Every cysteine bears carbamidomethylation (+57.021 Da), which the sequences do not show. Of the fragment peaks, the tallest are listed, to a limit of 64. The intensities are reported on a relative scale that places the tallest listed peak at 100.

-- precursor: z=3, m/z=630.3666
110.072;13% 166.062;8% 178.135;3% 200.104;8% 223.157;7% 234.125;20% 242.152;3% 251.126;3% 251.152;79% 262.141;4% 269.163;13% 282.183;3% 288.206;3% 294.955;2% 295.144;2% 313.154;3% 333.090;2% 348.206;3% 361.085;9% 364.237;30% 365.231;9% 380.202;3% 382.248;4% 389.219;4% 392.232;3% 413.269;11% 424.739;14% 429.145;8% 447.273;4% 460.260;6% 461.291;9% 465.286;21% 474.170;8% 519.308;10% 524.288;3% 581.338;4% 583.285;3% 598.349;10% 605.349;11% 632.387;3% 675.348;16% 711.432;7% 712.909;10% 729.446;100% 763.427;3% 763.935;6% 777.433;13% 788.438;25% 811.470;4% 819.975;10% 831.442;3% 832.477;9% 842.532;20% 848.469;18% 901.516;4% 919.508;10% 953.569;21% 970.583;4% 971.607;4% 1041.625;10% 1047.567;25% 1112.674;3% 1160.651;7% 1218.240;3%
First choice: LHLTPSQAAQLPLHLHL
Confidence in the match: 99%
Not ruled out: none
Molecular formula: C87H141N25O22 | Theoretical neutral mass: 1888.0683 Da | Mass error: +5.1 ppm | Share of listed intensity explained: 75% | Cleavages seen: 12 of 16 | Protein: Mitochondrial mRNA pseudouridine synthase RPUSD3 (RPUSD3, Q6P087) | Protein positions: 298-314 | Precursor neutral mass: 1888.078 Da | Order taken from the database: L1-H2, P5-Q7, H16-L17
Explained peaks:
- y2+ +HL, 269.163
- y3+ +L, 382.248
- y4+ +H, 519.308
- y5+ +L, 632.387
- y6+ +P, 729.446
- y6++, 365.231
- y7+ +L, 842.532
- y8+ +Q, 970.583
- y9+ +A, 1041.625
- y10+ +A, 1112.674
- y13++ +PSQ, 712.909
- y14++ +T, 763.427
- y15++ +L, 819.975
- b2+ +LH, 251.152
- b3+ +L, 364.237
- b4+ +T, 465.286
- b7+ +PSQ, 777.433
- b7++, 389.219
- b8+ +A, 848.469
- b8++, 424.739
- b9+ +A, 919.508
- b9++, 460.260
- b10+ +Q, 1047.567
- b10++, 524.288
- b11+ +L, 1160.651
- y8-NH3+, 953.569
- y15-NH3++, 811.470
- b4-H2O+, 447.273
- b8-NH3+, 831.442
- a2+, 223.157
- internal-QA, 200.104
- internal-QL, 242.152
- internal-PSQ-H2O, 295.144
- internal-PSQ, 313.154
- internal-PLH, 348.206
- internal-LPLH, 461.291
- internal-PSQAAQ, 583.285
- internal-PLHLH, 598.349
- imm H, 110.072

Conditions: Sample: Homo sapiens. Fragmentation technique: HCD.